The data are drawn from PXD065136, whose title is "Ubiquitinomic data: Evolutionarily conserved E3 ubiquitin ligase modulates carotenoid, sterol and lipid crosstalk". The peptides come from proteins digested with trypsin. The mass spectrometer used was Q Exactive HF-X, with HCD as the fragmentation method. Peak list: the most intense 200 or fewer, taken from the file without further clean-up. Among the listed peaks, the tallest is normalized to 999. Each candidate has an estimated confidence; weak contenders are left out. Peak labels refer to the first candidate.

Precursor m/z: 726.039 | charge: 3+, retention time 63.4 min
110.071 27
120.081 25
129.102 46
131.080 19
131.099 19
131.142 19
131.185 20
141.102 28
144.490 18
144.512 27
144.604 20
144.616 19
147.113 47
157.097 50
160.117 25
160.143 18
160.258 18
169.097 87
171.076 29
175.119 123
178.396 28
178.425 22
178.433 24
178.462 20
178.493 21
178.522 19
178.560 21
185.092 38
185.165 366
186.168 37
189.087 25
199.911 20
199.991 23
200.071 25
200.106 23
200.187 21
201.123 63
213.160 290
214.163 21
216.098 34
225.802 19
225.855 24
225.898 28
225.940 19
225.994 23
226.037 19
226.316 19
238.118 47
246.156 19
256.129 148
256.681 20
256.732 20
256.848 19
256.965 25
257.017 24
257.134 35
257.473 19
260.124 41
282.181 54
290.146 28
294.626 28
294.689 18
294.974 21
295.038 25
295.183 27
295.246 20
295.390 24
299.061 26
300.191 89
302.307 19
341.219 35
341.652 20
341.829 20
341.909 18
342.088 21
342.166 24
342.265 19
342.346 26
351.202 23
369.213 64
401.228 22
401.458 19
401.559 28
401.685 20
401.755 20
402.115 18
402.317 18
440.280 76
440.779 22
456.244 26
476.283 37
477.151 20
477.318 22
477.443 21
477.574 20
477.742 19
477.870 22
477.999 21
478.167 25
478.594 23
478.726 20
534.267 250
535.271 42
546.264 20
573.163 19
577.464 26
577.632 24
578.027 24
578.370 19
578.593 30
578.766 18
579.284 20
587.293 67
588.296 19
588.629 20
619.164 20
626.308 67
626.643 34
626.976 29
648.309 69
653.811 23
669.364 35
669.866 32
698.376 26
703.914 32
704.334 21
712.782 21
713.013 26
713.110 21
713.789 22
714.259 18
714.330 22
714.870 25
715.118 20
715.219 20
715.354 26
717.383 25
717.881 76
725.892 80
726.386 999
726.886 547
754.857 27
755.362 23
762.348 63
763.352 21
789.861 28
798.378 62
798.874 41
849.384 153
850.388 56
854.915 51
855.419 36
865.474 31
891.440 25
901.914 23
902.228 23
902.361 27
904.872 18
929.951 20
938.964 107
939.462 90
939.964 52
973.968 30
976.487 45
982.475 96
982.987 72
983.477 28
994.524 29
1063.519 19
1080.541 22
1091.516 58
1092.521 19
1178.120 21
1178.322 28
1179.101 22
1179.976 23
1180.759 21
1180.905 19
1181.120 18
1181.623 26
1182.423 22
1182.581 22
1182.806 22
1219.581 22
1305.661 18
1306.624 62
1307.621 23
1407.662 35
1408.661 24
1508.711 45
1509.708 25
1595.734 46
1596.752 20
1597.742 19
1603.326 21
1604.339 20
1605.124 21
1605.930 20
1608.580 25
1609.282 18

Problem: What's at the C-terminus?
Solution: Arginine, written R.

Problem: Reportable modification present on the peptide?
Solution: Yes, it carries a diglycine remnant of ubiquitin on K12.

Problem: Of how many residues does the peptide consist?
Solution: A total of 19 residues.

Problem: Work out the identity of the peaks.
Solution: 175.119: y1, 290.146: y2, 534.267: y4, 648.309: y5, 762.348: y6, 849.384: y7, 1091.516: y8, 546.264: y8^2+, 1219.581: y9, 1306.624: y10, 653.811: y10^2+, 1407.662: y11, 704.334: y11^2+, 1508.711: y12, 754.857: y12^2+, 1595.734: y13, 798.378: y13^2+, 854.915: y14^2+, 938.964: y16^2+, 626.308: y16^3+, 982.475: y17^2+, 213.160: b2, 300.191: b3, 789.861: y13-17^2+, 929.951: y16-18^2+, 973.968: y17-17^2+, 282.181: b3-18, 185.165: a2, 141.102: internal-PA-28, 157.097: internal-SP-28, 169.097: internal-PA, 171.076: internal-ST-18, 185.092: internal-SP, 189.087: internal-ST, 201.123: internal-LS, 216.098: internal-SQ, 238.118: internal-SPA-18, 256.129: internal-SPA, 369.213: internal-LSPA, 120.081: F immonium, 186.168: a2 iso1, 214.163: b2 iso1, 535.271: y4 iso1, 626.643: y16^3+ iso1, 626.976: y16^3+ iso2, 755.362: y12^2+ iso1, 763.352: y6 iso1, 798.874: y13^2+ iso1, 850.388: y7 iso1, 855.419: y14^2+ iso1, 939.462: y16^2+ iso1, 939.964: y16^2+ iso2, 1092.521: y8 iso1, 1307.621: y10 iso1, 1408.661: y11 iso1, 1509.708: y12 iso1, 1596.752: y13 iso1, 1597.742: y13 iso2

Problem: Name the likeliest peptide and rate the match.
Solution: VLSPALSTTSQK[GG]SNNPFDR [near certain, 99%]